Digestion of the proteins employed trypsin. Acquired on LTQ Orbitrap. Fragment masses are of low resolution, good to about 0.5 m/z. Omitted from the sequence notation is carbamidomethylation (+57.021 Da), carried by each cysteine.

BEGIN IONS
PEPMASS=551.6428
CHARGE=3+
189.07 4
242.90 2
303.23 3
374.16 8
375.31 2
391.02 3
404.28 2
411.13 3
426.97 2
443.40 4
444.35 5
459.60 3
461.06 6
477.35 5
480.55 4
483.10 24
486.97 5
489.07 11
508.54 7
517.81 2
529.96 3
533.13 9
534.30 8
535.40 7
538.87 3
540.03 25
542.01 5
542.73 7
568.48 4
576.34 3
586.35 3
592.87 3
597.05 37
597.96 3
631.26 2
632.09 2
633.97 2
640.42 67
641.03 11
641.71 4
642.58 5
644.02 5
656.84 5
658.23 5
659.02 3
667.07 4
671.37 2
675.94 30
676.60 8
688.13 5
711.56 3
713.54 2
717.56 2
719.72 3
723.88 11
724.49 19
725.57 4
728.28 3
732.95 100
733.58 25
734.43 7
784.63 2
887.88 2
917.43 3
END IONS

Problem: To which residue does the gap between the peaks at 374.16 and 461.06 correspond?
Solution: Gap of 86.90 observed, consistent with residue mass 87.03 for serine (S).

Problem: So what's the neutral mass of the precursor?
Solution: (m/z − 1.00728) × 3 = 1651.907 Da.

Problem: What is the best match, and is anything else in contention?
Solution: GMNASGAVIPRPEILK (99%)

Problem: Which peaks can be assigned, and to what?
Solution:
  189.07 b(2)
  374.16 b(4)
  375.31 b(4) isotope
  461.06 b(5)
  483.10 y(8) 2+ or y(14)-H2O 3+
  489.07 y(14) 3+
  533.13 y(9) 2+
  597.05 y(11) 2+
  640.42 y(12) 2+
  675.94 y(13) 2+
  688.13 b(8)
  723.88 y(14)-H2O 2+
  732.95 y(14) 2+